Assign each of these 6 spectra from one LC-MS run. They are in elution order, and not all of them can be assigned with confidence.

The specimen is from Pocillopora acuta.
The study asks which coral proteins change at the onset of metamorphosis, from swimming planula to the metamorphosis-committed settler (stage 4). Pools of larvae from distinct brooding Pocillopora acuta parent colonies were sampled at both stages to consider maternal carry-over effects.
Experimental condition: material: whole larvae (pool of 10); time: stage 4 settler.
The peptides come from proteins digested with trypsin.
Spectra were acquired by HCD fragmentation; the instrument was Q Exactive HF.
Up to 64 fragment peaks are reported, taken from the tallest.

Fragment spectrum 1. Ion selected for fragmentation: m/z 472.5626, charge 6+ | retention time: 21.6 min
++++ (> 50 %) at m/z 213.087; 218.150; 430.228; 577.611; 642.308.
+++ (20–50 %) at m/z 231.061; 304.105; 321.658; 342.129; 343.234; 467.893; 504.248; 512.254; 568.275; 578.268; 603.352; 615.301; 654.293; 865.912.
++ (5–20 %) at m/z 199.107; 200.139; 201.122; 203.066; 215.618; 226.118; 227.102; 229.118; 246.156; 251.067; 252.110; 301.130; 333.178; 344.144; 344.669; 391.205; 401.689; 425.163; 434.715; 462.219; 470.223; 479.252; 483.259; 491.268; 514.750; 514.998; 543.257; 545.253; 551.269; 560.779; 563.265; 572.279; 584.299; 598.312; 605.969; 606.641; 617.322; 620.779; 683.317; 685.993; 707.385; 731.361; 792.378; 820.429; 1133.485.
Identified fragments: y2 218.150 | y3 333.178 | y4 430.228 | y4^2 215.618 | y5 545.253 | y6 642.308 | y6^2 321.658 | b2 229.118 | b3 344.144 | y2-18 200.139 | a2 201.122 | DPE internal 342.129 | PDPD internal 425.163 | PEDK internal 470.223 | KPQH internal 491.268
Call: IDDPEDKKPEDWDKPQHIPDPDAK at M+2
Reliability: probable
Could also be: none close
Cleavages seen: 7 of 23; Order not fixed by the main ion series: I1-D2, P4-I18, A23-K24

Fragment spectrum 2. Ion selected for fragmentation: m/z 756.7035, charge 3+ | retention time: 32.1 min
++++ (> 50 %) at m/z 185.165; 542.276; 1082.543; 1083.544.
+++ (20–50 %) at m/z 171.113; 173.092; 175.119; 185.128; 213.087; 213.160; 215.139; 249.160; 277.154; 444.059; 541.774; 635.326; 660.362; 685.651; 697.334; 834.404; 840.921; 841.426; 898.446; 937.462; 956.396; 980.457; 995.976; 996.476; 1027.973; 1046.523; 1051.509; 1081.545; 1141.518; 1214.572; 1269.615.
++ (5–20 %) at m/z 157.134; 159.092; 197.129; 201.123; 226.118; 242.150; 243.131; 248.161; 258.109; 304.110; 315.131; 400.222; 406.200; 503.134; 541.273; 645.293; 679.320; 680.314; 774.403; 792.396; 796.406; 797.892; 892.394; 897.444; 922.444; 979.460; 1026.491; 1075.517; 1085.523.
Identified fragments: y2 248.161 | y8 937.462 | b6 792.396 | b9 1075.517 | imm W 159.092
Call: KIWC[+57.0215]FGPEGTGPNM[+15.9949]VIDTTK at M+1
Reliability: outside chance
Could also be: TIEQFQANVAQATFQDGRSR at M+1, outside chance

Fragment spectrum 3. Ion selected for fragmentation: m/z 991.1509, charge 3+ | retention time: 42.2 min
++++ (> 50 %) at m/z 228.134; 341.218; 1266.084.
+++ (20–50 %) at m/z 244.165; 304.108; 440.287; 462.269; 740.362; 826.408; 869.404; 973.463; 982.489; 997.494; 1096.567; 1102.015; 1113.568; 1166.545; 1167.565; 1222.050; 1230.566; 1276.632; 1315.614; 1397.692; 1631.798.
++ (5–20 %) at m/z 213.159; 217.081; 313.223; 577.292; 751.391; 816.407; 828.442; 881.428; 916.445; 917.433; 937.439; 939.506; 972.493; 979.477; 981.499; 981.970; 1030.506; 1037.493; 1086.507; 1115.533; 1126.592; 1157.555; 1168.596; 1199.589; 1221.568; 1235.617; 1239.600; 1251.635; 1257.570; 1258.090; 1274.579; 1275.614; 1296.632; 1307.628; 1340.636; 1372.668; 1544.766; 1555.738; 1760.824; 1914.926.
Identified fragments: y4 462.269 | y5 577.292 | y6 740.362 | y7 869.404 | y8 997.494 | y9 1096.567 | y11 1296.632 | y12 1397.692 | y13 1544.766 | y14 1631.798 | y14^2 816.407 | y15 1760.824 | y16^2 916.445 | y17^2 973.463 | y18^2 1037.493 | y19^2 1102.015 | y20^2 1166.545 | y21^2 1230.566 | y22^2 1266.084 | y23^2 1315.614 | b2 228.134 | b3 341.218 | b4 440.287 | y8-18 979.477 | y21-18^2 1221.568 | y21-17^2 1222.050 | y22-17^2 1257.570 | b7-17 751.391 | b14-18 1555.738 | a3 313.223 | LV internal 213.159 | ES internal 217.081
Call: NLLVAQEEQNAESFTEAVKEYDSISR at M+1
Reliability: secure
Could also be: none close
Cleavages seen: 20 of 25; Order not fixed by the main ion series: N1-L2, E16-A17, S23-R26

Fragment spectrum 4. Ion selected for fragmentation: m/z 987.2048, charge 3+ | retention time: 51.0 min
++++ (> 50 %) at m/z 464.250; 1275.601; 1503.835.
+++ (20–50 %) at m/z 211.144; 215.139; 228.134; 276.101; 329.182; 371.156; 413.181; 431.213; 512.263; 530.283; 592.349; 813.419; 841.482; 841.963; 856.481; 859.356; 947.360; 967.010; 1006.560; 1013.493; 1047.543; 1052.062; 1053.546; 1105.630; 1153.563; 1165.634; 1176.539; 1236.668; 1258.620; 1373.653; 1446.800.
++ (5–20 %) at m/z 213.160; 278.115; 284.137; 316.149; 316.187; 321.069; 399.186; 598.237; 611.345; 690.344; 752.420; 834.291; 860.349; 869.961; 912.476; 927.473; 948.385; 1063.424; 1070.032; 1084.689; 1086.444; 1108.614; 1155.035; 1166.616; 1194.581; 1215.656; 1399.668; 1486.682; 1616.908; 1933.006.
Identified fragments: y4 464.250 | y5 592.349 | y9 1006.560 | y10 1105.630 | y11 1236.668 | y13 1446.800 | y14 1503.835 | y14^2 752.420 | y15 1616.908 | y19 1933.006 | y19^2 967.010 | y21^2 1052.062 | y22^2 1108.614 | y23^2 1165.634 | b2 215.139 | b3 316.187 | b4 431.213 | b5 530.283 | b8 856.481 | b6-18 611.345 | GIG internal 228.134 | TDV internal 316.149
Call: TITDVVNIGIGGSDLGPLMVTEALKPYGK at M+1
Reliability: secure
Could also be: none close
Cleavages seen: 16 of 28; Order not fixed by the main ion series: T1-I2, G9-I10, G11-D14, P17-L18, T21-L24, P26-K29

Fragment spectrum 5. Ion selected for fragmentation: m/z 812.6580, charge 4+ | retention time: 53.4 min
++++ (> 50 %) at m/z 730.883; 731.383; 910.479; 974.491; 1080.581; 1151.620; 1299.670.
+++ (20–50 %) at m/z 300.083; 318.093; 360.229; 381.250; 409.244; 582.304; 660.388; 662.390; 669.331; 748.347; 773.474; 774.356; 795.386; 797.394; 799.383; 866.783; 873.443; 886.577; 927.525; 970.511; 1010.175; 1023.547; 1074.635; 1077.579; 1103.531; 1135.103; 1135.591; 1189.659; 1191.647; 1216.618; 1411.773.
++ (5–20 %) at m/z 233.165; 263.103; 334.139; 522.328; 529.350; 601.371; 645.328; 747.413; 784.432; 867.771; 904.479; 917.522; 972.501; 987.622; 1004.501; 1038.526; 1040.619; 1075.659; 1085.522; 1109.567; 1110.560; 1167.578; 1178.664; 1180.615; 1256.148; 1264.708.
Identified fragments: y4 529.350 | y5 660.388 | y6 773.474 | y9 1074.635 | y10 1189.659 | y13^2 784.432 | y16^2 970.511 | y18^2 1077.579 | y19^2 1135.103 | y20^2 1191.647 | y21^2 1256.148 | y22^2 1299.670 | y22^3 866.783 | y23^3 904.479 | y26^3 1010.175 | b3 334.139 | b14-17^2 774.356 | DDS-18 internal 300.083 | DDS internal 318.093
Call: AFDDSISELDTLKEDSYKDSTLIMQLLR at M+1
Reliability: secure
Could also be: none close
Cleavages seen: 15 of 27; Order not fixed by the main ion series: A1-F2, D4-S5, T11-L12, K13-D15, S16-K18, S20-L22, Q25-R28

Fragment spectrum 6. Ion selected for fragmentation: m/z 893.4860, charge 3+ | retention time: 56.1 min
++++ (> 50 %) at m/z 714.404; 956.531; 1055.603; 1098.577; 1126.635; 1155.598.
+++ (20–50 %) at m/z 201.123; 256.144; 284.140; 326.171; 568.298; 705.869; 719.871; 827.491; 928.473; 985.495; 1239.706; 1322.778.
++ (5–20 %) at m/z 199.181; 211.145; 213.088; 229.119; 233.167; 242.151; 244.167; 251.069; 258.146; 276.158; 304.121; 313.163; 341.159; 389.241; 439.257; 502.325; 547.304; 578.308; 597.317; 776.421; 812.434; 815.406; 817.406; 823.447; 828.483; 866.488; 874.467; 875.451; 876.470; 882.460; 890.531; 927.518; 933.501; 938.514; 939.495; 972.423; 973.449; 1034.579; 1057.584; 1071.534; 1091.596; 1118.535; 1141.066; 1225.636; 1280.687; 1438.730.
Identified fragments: y2 276.158 | y3 389.241 | y4 502.325 | y6 714.404 | y7 827.491 | y8 956.531 | y9 1055.603 | y10 1126.635 | b6 597.317 | b9 928.473 | b10 985.495 | b11 1098.577 | b12 1155.598 | b12^2 578.308 | b14 1438.730 | b14^2 719.871 | b15^2 776.421 | y2-18 258.146 | y8-18 938.514 | y8-17 939.495 | y16-18^2 866.488 | b11-64 1034.579 | b12-64 1091.596 | VE-28 internal 201.123 | IP internal 211.145 | PD internal 213.088 | VE internal 229.119 | GIA internal 242.151 | PW-28 internal 256.144 | PW internal 284.140 | IPD internal 326.171 | VEIP internal 439.257 | PDLIE internal 568.298
Call: FGIAHAM[+15.9949]ALGLGPWLAVEIPDLIEK at M+1
Reliability: secure
Could also be: none close
Cleavages seen: 14 of 24; Source protein: Ubiquitin-fold modifier-conjugating enzyme 1 (pdam_00020022, A0A3M6T8T7); Position in protein: 132-156; Order not fixed by the main ion series: F1-A6, M7-L9, P13-W14, P20-D21, E24-K25